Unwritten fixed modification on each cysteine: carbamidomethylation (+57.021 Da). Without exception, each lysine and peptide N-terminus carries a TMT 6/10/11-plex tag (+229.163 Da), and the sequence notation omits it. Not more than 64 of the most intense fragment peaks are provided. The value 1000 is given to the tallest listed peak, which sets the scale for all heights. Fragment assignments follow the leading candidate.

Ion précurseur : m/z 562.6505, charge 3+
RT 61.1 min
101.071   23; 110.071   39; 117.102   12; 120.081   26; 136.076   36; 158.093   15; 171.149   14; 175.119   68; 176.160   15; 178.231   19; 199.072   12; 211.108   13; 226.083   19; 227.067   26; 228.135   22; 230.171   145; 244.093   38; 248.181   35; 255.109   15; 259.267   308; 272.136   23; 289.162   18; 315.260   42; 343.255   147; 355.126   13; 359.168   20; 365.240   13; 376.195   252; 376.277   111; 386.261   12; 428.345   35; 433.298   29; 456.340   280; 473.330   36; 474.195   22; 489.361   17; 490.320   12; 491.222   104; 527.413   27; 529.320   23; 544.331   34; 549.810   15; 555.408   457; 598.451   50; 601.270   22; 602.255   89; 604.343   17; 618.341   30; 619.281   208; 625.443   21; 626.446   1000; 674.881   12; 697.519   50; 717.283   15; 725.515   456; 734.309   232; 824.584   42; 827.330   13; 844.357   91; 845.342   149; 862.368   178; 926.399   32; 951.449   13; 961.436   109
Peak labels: 175.119 is y1 +R; 289.162 is y2 +N; 376.195 is y3 +S; 491.222 is y4 +D; 619.281 is y5 +Q; 734.309 is y6 +D; 862.368 is y7 +Q; 961.436 is y8 +V; 343.255 is b1 +L; 456.340 is b2 +I; 555.408 is b3 +V; 626.446 is b4 +A; 725.515 is b5 +V; 824.584 is b6 +V; 158.093 is y1-NH3; 272.136 is y2-NH3; 359.168 is y3-NH3; 474.195 is y4-NH3; 601.270 is y5-H2O; 602.255 is y5-NH3; 717.283 is y6-NH3; 844.357 is y7-H2O; 845.342 is y7-NH3; 315.260 is a1; 428.345 is a2; 527.413 is a3; 598.451 is a4; 697.519 is a5; 228.135 is int. VQ; 244.093 is int. QD; 101.071 is immonium Q; 230.171 is whole tag
ID: LIVAVVQDQDSNR - 99%
Modifications: only the fixed ones
Chemical formula: C69[13C]4H125N20[15N]O24
Error: -0.8 ppm
Explained intensity: 81%
Backbone bonds with an ion: 12 of 12
From protein: Cyclic di-AMP receptor A (darA, P37538)
Residues: 3-15
Species: Bacillus subtilis
Measured neutral mass: 1684.930 Da
Order not fixed by the main ion series: none

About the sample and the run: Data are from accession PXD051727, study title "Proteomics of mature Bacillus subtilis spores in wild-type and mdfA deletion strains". The sample analysed here came from Bacillus subtilis PY79. Proteolysis was carried out with trypsin. Which instrument? Orbitrap Fusion.